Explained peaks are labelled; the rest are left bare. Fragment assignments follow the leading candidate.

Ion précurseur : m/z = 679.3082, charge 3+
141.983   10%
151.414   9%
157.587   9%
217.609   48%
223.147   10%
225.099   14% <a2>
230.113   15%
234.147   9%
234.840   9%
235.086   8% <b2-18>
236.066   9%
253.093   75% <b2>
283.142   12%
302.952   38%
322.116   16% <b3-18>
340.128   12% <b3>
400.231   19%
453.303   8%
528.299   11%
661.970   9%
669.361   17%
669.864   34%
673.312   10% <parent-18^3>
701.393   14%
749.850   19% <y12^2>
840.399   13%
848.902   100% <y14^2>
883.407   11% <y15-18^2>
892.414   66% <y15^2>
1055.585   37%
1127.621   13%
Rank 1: DHSPTPSVFNSDEERYR (low, 60%)
Neutral mass: 2034.903 Da

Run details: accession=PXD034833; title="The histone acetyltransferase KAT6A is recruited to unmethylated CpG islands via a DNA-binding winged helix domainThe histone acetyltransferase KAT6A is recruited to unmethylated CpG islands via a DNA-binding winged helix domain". The sample was taken from Homo sapiens. Recorded for this sample: strain: HEK293; material: cells; extract: FLAG immunoprecipitation. The protease used was trypsin. Acquisition details: instrument Q Exactive HF, fragmentation HCD.